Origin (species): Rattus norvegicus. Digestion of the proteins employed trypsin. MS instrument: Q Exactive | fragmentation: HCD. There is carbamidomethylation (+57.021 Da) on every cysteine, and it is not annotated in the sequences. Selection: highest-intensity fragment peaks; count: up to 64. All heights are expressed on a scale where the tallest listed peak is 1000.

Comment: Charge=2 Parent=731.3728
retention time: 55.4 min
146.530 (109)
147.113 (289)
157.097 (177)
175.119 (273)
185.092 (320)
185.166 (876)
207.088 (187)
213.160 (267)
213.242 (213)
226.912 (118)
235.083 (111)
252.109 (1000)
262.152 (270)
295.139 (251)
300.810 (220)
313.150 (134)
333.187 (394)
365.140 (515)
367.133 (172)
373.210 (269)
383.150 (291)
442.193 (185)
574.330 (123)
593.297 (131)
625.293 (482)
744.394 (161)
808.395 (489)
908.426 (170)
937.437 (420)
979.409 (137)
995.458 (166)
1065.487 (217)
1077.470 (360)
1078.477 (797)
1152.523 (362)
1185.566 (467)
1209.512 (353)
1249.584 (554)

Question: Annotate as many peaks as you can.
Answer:
175.119	y1 +R
262.152	y2 +S
333.187	y3 +A
574.330	y5 +QL
808.395	y7 +SM[Oxidation]
937.437	y8 +E
1065.487	y9 +Q
1152.523	y10 +S
1249.584	y11 +P
625.293	y11++
213.160	b2 +VI
744.394	y7-CH4SO
593.297	y11-CH4SO++
185.166	a2
295.139	internal-PSQ-H2O
313.150	internal-PSQ
442.193	internal-PSQE

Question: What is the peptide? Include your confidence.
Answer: VIPSQESM[Oxidation]QLASR
Confidence in the match: secure, 99%

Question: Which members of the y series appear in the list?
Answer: y1, y2, y3, y5, y7, y8, y9, y10 and y11.

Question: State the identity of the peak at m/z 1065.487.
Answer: m/z 1065.487 = y9; the last 9 residues (QESMQLASR), charge 1+.